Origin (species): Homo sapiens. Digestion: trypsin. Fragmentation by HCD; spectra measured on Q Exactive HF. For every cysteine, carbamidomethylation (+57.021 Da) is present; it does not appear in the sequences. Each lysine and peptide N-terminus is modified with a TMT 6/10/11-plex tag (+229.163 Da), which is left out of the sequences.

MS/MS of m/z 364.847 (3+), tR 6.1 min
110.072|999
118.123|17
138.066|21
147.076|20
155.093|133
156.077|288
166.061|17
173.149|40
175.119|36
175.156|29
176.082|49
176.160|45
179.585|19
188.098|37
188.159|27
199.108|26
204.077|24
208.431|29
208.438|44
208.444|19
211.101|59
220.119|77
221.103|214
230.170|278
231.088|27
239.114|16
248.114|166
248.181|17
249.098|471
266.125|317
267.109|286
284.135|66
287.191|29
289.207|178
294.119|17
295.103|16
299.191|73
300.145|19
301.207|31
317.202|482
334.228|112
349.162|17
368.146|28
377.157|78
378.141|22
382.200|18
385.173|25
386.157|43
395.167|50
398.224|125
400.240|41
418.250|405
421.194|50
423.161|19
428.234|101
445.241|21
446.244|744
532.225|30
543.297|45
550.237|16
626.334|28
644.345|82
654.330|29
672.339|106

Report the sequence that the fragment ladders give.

Since the precursor at m/z 364.847 has charge 3+, its neutral mass is 1091.519 Da.

Stepping through the y ions from the C-terminus, beginning from water plus a proton (19.018):
y1 156.077: +137.059 = H
y2 284.135: +128.058 = Q
y3 421.194: +137.059 = H
y4 550.237: +129.043 = E
What remains between the final y ion and the whole peptide (MH+)? 542.29 = unidentified residues

Take a proton (1.007) as the start and read the b series from the N-terminus:
b1 317.202: +316.195 = S with the terminal +229.16
b2 446.244: +129.042 = E
b3 543.297: +97.053 = P
b4 672.339: +129.042 = E
The whole peptide (MH+ - H2O) lies 402.18 above the last b ion, matching unidentified residues

The peptide in the match is SEPEHQH, at 1091.520 Da by calculation.

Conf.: high
Matched peaks: 110.07 H immonium; 138.07 y1-H2O; 156.08 y1; 211.10 y3^2; 230.17 cleaved tag; 266.13 y2-H2O; 267.11 y2-NH3; 284.14 y2; 289.21 a1; 317.20 b1; 377.16 int(EHQ-H2O); 395.17 int(EHQ); 418.25 a2; 421.19 y3; 428.23 b2-H2O; 446.24 b2; 532.23 y4-H2O; 543.30 b3; 550.24 y4; 644.35 a4; 654.33 b4-H2O; 672.34 b4